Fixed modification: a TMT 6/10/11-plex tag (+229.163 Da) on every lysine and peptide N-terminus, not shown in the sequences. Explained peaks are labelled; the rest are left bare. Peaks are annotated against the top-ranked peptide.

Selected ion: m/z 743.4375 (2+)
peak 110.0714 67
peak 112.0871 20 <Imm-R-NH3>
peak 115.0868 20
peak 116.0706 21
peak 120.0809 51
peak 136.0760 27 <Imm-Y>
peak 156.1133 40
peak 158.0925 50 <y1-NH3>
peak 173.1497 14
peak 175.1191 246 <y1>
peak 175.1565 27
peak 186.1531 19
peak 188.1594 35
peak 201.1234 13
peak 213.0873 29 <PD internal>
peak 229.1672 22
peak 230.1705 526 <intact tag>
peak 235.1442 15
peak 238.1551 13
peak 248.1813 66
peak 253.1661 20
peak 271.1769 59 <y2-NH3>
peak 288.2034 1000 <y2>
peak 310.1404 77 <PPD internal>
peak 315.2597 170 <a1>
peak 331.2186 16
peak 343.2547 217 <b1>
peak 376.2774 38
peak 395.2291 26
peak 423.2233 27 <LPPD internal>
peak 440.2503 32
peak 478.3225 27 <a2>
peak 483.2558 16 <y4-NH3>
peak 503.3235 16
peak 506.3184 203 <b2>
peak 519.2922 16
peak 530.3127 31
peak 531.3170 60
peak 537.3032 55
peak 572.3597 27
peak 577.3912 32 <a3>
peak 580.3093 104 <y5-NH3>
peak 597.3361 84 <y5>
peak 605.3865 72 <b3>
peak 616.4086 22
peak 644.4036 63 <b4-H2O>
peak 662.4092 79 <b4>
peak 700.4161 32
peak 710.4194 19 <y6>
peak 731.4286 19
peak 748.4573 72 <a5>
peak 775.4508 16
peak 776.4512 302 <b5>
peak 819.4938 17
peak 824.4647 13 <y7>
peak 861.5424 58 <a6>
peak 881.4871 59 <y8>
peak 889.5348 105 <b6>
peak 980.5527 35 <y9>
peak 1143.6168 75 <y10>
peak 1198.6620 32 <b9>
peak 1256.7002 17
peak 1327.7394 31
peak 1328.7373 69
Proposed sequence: IYVGNLPPDIR
Confidence: 0.99
Modified residues: only the fixed ones
Elemental formula: C66[13C]4H113N16[15N]O18
Monoisotopic mass: 1484.8554 Da
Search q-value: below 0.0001
Precursor neutral mass: 1484.860 Da
Stretches of unproven order: P7-D9

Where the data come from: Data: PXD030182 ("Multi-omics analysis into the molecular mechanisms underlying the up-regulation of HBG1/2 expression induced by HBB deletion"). The origin of the sample is Homo sapiens. Peptides were generated by digestion with trypsin. Acquisition: HCD on LTQ Orbitrap.